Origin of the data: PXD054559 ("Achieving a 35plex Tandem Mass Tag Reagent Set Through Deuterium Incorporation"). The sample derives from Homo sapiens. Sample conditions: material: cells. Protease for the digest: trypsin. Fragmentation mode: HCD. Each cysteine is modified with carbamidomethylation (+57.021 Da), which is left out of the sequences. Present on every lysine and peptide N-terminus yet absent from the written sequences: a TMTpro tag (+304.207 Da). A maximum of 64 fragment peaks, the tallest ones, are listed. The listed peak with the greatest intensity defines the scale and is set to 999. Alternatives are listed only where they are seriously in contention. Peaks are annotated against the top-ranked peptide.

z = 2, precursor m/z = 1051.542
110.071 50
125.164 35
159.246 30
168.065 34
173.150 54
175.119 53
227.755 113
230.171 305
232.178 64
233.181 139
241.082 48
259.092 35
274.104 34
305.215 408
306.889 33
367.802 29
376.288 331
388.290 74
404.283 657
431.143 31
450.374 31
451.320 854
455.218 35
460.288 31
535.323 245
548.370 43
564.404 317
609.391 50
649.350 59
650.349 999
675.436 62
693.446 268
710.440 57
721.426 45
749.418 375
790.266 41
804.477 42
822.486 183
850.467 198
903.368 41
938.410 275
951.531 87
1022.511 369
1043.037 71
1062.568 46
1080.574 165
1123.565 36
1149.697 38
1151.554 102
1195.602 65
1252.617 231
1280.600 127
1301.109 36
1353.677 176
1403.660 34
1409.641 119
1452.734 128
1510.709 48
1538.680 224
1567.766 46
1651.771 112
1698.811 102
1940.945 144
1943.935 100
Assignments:
EE-H2O internal	241.082
EE internal	259.092
TGD internal	274.104
whole tag	305.215
a1	376.288
b1	404.283
GDEE internal	431.143
y1	451.320
b2	535.323
y2	564.404
b3	650.349
y3-H2O	675.436
y3	693.446
a4	721.426
b4	749.418
y4-H2O	804.477
y4	822.486
b5	850.467
y5	951.531
b7	1022.511
parent-NH3^2	1043.037
y6-H2O	1062.568
y6	1080.574
a8	1123.565
b8	1151.554
y7	1195.602
y8	1252.617
b9	1280.600
y9	1353.677
b10	1409.641
y10	1452.734
b11	1538.680
y11	1567.766
b12	1651.771
y12	1698.811
Peptide call: VMDVTGDEEEEIK
ID confidence: 99%
Modifications: only the fixed ones
Molecular formula: C77[13C]14H150N16[15N]4O33S
Calculated monoisotopic mass: 2101.0746 Da
Explained intensity: 78%
Backbone bonds with an ion: 12 of 12
Residues the ladder does not order: none